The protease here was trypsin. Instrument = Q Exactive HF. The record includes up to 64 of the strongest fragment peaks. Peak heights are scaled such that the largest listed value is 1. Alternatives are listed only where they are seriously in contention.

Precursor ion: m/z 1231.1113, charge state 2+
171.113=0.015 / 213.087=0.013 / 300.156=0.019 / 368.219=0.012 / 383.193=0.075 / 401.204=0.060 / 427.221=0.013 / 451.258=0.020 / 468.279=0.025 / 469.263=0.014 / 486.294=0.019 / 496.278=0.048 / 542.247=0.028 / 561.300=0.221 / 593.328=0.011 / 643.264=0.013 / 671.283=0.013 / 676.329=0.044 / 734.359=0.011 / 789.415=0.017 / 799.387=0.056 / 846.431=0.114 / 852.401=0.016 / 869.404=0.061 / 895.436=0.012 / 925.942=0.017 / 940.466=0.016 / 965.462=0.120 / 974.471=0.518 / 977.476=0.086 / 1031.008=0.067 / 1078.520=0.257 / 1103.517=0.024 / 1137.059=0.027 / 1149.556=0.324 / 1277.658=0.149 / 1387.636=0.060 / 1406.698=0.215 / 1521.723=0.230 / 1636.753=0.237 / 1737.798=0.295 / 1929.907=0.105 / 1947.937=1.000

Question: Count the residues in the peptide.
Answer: It contains 23 residues.

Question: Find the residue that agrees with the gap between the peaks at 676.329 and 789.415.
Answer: The step is 113.086; leucine or isoleucine (L/I) has residue mass 113.084 and matches it.

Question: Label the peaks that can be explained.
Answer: {"y5+": 561.300, "y6+ +D": 676.329, "y7+ +L": 789.415, "y8+ +G": 846.431, "y9+ +M": 977.476, "y10+ +T": 1078.520, "y11+ +A": 1149.556, "y12+ +K": 1277.658, "y13+ +E": 1406.698, "y14+ +D": 1521.723, "y15+ +D": 1636.753, "y16+ +T": 1737.798, "y16++": 869.404, "y17++ +L": 925.942, "y18+ +P": 1947.937, "y18++": 974.471, "y19++ +L": 1031.008, "b2+ +GL": 171.113, "b3+ +E": 300.156, "b4+ +T": 401.204, "y18-H2O++": 965.462, "y21-H2O++": 1137.059, "b4-H2O+": 383.193, "b5-H2O+": 496.278, "b6-H2O+": 593.328, "b14-NH3++": 734.359, "b15-H2O++": 799.387, "internal-PLTD": 427.221, "internal-PLTDD": 542.247}

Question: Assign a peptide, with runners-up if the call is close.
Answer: GLETLPLTDDEKATMGLDGLSER [firm]

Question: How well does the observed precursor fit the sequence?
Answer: The theoretical m/z is 1231.1100, which gives an error of +1.1 ppm.